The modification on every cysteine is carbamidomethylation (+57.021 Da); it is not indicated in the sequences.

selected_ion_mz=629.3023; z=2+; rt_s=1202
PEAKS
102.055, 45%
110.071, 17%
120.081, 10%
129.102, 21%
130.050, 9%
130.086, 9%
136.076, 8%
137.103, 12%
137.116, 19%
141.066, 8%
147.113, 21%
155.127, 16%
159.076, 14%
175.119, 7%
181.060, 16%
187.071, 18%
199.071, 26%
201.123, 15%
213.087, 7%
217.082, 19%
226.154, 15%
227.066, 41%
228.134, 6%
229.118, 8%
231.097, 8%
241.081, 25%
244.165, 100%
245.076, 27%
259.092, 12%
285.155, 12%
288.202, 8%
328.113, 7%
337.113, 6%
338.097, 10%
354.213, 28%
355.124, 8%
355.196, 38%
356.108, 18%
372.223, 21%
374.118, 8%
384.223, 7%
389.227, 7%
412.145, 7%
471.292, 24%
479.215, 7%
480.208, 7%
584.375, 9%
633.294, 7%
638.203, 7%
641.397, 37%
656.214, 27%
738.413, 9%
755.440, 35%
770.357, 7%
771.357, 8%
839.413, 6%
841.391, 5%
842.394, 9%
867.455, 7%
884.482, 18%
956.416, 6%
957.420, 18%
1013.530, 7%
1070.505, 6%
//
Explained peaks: 147.11 = y1 +K; 244.17 = y2 +P; 372.22 = y3 +Q; 471.29 = y4 +V; 584.38 = y5 +L; 641.40 = y6 +G; 755.44 = y7 +N; 884.48 = y8 +E; 1013.53 = y9 +E; 245.08 = b2 +ED; 374.12 = b3 +E; 129.10 = y1-18; 130.09 = y1-17; 226.15 = y2-18; 354.21 = y3-18; 355.20 = y3-17; 738.41 = y7-17; 867.46 = y8-17; 227.07 = b2-18; 356.11 = b3-18; 656.21 = b6-18; 102.06 = a1; 217.08 = a2; 228.13 = internal VQ; 231.10 = internal EE-28; 241.08 = internal EE-18; 259.09 = internal EE; 285.16 = internal NGL; 384.22 = internal NGLV
Ranking:
#1 EDEENGLVQPK [99%]
Monoisotopic mass: 1256.5885 Da; Mass error: +1.3 ppm; Explained intensity: 65%; Backbone bonds with an ion: 9 of 10; Source protein: Protein Jade-3 (JADE3, Q92613); Location: 451-461; Protein's organism: Homo sapiens

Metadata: Sample organism: Homo sapiens. Sample details: strain: HEK293; material: cells; extract: total proteome; method: SILAC labelling; fraction: 05. enzyme=trypsin. The fragmentation method was HCD.